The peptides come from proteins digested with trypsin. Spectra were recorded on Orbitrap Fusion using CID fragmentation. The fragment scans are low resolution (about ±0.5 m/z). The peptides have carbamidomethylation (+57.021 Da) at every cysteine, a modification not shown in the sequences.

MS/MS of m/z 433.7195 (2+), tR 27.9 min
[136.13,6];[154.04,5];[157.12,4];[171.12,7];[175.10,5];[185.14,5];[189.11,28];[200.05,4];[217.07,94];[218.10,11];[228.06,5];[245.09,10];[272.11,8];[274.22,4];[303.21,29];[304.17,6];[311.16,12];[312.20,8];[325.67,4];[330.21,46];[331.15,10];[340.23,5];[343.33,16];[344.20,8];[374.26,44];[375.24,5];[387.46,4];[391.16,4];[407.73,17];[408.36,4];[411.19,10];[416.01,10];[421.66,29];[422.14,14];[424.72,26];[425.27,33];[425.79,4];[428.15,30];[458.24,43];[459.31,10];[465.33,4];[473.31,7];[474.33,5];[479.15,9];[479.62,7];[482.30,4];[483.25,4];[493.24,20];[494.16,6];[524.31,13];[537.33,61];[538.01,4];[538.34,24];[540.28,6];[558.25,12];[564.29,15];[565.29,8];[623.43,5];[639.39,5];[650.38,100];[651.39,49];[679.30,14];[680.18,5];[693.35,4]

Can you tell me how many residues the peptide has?
The peptide has 8 residues.

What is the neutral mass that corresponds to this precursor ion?
865.424 Da, from (m/z − 1.00728) × 2.

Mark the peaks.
{"y_6": 650.38, "b_2": 217.07, "y_5": 537.33, "y_6+i": 651.39, "b_3": 330.21, "y_4": 374.26, "y_3": 303.21, "a_2": 189.11, "precursor-H2O²⁺": 424.72, "b_4": 493.24, "b_5": 564.29, "b_5+i": 565.29, "imm. Y": 136.13, "b_4+i": 494.16, "y_4+i": 375.24, "y_1": 175.10, "y_1-H2O": 157.12, "y_6²⁺": 325.67}

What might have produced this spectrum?
SELYAGAR [high, 99%]